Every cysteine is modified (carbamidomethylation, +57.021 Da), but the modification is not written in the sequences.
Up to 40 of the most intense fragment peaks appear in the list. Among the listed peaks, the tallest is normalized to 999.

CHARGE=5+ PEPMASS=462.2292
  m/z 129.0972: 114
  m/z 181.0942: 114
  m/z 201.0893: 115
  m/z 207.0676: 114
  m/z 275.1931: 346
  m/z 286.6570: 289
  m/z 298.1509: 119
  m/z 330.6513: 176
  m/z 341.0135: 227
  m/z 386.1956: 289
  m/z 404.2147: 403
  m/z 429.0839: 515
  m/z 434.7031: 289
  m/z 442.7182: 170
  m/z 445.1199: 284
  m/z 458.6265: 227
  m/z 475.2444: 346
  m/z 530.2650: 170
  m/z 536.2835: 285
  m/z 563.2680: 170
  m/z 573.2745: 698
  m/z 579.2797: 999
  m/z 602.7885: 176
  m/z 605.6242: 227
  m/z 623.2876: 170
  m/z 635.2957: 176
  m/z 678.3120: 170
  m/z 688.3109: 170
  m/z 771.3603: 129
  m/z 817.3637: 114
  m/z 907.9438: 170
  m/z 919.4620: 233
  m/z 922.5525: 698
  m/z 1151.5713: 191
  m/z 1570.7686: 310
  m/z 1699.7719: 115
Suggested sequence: EGKHEPLQPSAHHSAEPAEAGK, probability 0.90
Mods: none; Theoretical neutral mass: 2306.1040 Da; Precursor error: +2.4 ppm; Intensity explained: 35%; Source protein: Methyl-CpG-binding protein 2 (Mecp2, Q9Z2D6); Residues: 40-61; Measured neutral mass: 2306.110 Da; Stretches of unproven order: E1-P6, L7-Q8, P9-S10, A11-E16, E19-K22
Peak labels: 579.2797 b16^3; 404.2147 y4; 475.2444 y5; 286.6570 y6^2; 919.4620 b8; 458.6265 prec-H2O^5; 602.7885 y12^2; 635.2957 b18^3; 563.2680 b5-H2O; 678.3120 b6; 907.9438 b17-H2O^2

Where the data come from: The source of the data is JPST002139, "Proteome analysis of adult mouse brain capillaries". The origin of the sample is Mus musculus. Recorded for this sample: time: adult. Enzyme: trypsin. Which instrument? TripleTOF 5600.